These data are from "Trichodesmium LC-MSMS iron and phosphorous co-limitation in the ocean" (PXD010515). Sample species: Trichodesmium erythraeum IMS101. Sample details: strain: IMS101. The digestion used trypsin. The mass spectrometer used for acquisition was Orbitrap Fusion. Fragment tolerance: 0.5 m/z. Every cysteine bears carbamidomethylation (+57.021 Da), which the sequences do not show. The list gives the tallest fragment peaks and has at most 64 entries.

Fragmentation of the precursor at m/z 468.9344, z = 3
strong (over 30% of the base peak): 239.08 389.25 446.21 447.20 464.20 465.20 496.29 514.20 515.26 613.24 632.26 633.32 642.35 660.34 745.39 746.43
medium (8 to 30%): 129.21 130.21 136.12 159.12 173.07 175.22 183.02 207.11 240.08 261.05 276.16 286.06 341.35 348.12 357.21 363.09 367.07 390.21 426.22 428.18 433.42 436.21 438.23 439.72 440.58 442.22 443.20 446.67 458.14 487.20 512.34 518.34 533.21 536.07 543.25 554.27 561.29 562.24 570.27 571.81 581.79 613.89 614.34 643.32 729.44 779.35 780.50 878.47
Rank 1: KATYPVIWGLEK
Confidence: 99%
Elemental formula: C68H105N15O17
Monoisotopic mass: 1403.7813 Da
Error: +0.1 ppm
Matched intensity: 41%
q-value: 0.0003
Protein match: dimethylallyltranstransferase (Tery_4173, Q10X45)
Organism: Trichodesmium erythraeum
Neutral mass: 1403.781 Da
Residues whose order the peaks leave open: K1-Y4, E11-K12
Peak identities: {"y2+": 276.16, "y3+": 389.25, "y4+": 446.21, "y5+": 632.26, "y6+": 745.39, "b4+": 464.20, "b5+": 561.29, "b6+": 660.34, "y4-H2O+": 428.18, "b5-H2O+": 543.25, "b6-H2O+": 642.35, "a4+": 436.21, "Imm-Y": 136.12, "Imm-W": 159.12, "b4+ isotope": 465.20, "y5+ isotope": 633.32, "b6-H2O+ isotope": 643.32, "y6+ isotope": 746.43}